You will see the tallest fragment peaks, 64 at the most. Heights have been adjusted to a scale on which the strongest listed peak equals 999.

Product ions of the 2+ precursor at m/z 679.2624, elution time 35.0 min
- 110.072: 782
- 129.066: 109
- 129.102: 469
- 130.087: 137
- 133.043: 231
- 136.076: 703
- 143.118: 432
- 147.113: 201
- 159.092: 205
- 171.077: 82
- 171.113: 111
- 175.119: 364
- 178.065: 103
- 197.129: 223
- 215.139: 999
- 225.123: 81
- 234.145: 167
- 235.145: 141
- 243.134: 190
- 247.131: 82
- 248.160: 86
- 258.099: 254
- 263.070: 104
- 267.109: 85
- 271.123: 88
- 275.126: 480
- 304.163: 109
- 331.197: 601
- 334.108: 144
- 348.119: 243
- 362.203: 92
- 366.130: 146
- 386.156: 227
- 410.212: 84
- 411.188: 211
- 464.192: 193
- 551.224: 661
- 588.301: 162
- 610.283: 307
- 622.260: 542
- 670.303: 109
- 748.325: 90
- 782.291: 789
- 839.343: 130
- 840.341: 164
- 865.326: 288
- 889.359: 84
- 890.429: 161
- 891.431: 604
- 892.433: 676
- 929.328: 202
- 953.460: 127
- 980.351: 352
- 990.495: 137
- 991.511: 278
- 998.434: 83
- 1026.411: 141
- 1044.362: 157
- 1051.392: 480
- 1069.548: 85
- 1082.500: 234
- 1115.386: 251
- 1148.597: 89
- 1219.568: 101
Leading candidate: EIADM(+15.99)C(+57.02)ASC(+57.02)ER
Est. probability: 99%
Modifications: oxidation on M5, carbamidomethylation on C6 and carbamidomethylation on C9; Calculated mass: 1356.5108 Da; Mass error: -0.4 ppm; Share of listed intensity explained: 38%; Bond coverage: 9 of 10; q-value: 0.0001; Measured neutral mass: 1356.510 Da; Residues the ladder does not order: E1-I2
Peak identities:
- 110.072: 782 unassigned
- 129.066: 109 unassigned
- 129.102: 469 unassigned
- 130.087: 137 unassigned
- 133.043: 231 C(cam) immonium
- 136.076: 703 unassigned
- 143.118: 432 unassigned
- 147.113: 201 unassigned
- 159.092: 205 unassigned
- 171.077: 82 unassigned
- 171.113: 111 unassigned
- 175.119: 364 y1
- 178.065: 103 unassigned
- 197.129: 223 unassigned
- 215.139: 999 a2
- 225.123: 81 b2-18
- 234.145: 167 unassigned
- 235.145: 141 unassigned
- 243.134: 190 b2
- 247.131: 82 unassigned
- 248.160: 86 unassigned
- 258.099: 254 unassigned
- 263.070: 104 unassigned
- 267.109: 85 unassigned
- 271.123: 88 unassigned
- 275.126: 480 unassigned
- 304.163: 109 y2
- 331.197: 601 unassigned
- 334.108: 144 int. ADM(+15.99)
- 348.119: 243 unassigned
- 362.203: 92 unassigned
- 366.130: 146 unassigned
- 386.156: 227 unassigned
- 410.212: 84 unassigned
- 411.188: 211 b4-18
- 464.192: 193 y3
- 551.224: 661 y4
- 588.301: 162 unassigned
- 610.283: 307 unassigned
- 622.260: 542 y5
- 670.303: 109 unassigned
- 748.325: 90 unassigned
- 782.291: 789 y6
- 839.343: 130 unassigned
- 840.341: 164 unassigned
- 865.326: 288 y7-64
- 889.359: 84 unassigned
- 890.429: 161 unassigned
- 891.431: 604 unassigned
- 892.433: 676 unassigned
- 929.328: 202 y7
- 953.460: 127 unassigned
- 980.351: 352 y8-64
- 990.495: 137 unassigned
- 991.511: 278 unassigned
- 998.434: 83 unassigned
- 1026.411: 141 unassigned
- 1044.362: 157 y8
- 1051.392: 480 y9-64
- 1069.548: 85 unassigned
- 1082.500: 234 unassigned
- 1115.386: 251 y9
- 1148.597: 89 unassigned
- 1219.568: 101 unassigned

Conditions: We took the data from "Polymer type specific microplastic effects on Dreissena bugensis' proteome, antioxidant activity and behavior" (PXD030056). Sample origin: Dreissena rostriformis bugensis. Sample conditions: material: digestive gland. The enzyme used for digestion was trypsin. The instrument used was Q Exactive HF-X.